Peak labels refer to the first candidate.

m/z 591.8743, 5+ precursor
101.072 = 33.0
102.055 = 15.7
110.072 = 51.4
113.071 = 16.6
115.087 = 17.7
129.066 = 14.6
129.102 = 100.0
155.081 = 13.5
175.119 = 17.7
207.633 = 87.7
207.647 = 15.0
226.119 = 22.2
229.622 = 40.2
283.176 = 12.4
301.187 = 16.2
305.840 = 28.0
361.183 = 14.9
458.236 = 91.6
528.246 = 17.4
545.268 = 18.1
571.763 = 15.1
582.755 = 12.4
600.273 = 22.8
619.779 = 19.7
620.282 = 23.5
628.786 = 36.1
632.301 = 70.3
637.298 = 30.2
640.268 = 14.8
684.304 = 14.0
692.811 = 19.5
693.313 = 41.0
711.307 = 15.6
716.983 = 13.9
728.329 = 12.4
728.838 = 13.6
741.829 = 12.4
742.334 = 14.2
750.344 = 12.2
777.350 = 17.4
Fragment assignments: 175.119 y1 +R, 361.183 y3 +GE, 458.236 y4 +P, 229.622 y4++, 545.268 y5 +S, 632.301 y6 +S, 750.344 y14++, 528.246 b10++, 571.763 b11++ +S, 600.273 b12++ +G, 628.786 b13++ +G, 692.811 b14++ +Q, 728.329 b15++ +A, 741.829 y14-NH3++, 777.350 y15-NH3++, 619.779 b13-H2O++, 684.304 b14-NH3++, 101.072 a1, 155.081 internal PG, 102.055 Imm-E, 110.072 Imm-H, 620.282 b13-H2O++ 13C, 693.313 b14++ 13C, 742.334 y14-NH3++ 13C
Interpretation: QSGTRHAETSSGGQAASSHEQ(+0.98)ARSSPGER via the M+1 peak
Chance of being right: 85%
Other candidates: nothing close
Formula: C114H184N44O49
Intensity explained: 60%
From protein: Filaggrin (FLG, P20930)
Observed mass: 2954.335 Da (M+1 peak)
Residues whose order the peaks leave open: Q1-S10, A16-R23, G27-E28

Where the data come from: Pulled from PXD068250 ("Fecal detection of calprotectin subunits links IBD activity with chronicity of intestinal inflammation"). Sample origin: Homo sapiens. Protein cleavage by trypsin. MS instrument: Orbitrap Eclipse | fragmentation: HCD.